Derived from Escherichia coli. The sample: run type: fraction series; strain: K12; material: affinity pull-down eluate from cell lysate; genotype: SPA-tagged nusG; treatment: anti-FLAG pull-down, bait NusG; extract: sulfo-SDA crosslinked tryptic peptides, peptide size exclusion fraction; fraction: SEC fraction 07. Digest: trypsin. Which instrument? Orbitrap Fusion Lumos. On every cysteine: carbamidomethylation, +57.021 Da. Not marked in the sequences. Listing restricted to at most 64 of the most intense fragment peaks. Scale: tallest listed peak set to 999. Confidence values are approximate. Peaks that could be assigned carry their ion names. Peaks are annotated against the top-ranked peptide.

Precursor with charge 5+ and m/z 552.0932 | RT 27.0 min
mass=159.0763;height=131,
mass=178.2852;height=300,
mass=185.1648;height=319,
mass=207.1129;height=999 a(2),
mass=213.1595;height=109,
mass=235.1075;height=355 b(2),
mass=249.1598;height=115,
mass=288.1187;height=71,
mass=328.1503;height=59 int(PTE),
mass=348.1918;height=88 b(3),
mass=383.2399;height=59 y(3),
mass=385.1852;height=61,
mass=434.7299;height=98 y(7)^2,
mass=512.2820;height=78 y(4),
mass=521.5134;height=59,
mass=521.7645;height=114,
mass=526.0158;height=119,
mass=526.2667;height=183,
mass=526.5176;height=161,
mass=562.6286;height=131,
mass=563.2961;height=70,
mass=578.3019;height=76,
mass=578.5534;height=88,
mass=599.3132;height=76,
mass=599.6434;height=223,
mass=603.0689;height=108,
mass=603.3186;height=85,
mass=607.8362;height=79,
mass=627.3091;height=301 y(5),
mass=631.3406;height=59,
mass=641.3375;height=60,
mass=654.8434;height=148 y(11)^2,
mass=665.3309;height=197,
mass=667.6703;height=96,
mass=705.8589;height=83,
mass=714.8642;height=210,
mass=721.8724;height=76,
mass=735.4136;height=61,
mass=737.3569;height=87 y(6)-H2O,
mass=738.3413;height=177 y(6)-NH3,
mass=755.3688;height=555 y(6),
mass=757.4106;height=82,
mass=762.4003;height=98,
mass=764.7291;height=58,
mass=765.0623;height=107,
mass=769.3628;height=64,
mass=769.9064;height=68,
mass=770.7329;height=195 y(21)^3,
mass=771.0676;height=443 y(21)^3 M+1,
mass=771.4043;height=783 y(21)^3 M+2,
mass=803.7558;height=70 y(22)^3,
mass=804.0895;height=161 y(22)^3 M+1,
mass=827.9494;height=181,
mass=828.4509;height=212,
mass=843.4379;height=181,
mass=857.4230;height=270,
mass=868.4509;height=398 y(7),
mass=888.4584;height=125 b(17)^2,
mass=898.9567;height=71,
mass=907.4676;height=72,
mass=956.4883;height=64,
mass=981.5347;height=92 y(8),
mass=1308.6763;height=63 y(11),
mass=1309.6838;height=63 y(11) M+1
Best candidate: AYIVSQGHLIAHGTPTEILQDEHVK, 0.90
Molecular formula: C123H194N34O38; Monoisotopic mass: 2755.4293 Da; Precursor error: +0.1 ppm; Source protein: Lipopolysaccharide export system ATP-binding protein LptB (lptB, P0A9V3); Species: Escherichia coli; Measured neutral mass: 2755.430 Da